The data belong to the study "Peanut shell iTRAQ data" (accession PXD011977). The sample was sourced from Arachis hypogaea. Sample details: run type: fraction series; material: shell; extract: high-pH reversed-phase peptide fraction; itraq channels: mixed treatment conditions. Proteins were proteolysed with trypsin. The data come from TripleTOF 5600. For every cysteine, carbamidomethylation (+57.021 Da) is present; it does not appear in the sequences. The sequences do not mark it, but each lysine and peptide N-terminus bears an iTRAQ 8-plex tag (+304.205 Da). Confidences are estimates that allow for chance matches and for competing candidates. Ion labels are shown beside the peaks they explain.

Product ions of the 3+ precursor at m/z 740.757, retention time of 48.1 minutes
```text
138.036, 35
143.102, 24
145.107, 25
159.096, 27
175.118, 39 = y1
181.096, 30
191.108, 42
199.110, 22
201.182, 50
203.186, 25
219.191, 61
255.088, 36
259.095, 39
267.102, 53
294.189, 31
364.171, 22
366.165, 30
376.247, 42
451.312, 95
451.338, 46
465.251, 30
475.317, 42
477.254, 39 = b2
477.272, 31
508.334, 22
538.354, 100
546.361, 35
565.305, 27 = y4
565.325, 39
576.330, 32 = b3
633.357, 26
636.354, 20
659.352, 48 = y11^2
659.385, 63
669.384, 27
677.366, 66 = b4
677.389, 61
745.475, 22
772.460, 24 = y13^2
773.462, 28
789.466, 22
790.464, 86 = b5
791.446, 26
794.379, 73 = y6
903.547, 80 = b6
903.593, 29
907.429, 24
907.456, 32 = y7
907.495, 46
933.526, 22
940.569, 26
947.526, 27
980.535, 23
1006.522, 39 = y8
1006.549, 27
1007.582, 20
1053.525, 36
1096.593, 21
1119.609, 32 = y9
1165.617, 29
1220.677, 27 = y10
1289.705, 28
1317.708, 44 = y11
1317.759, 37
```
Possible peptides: {"GDVTILPTLVINDVQYR": "99%"}
PTMs: only the fixed ones
Matched intensity: 29%
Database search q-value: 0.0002
From protein: EGF-like calcium-binding domain-containing protein (Ahy_B04g070412, A0A444ZGS7)
Protein positions: 436-452
Observed mass: 2219.249 Da
Order not fixed by the main ion series: G1-D2, N12-D13, V14-Y16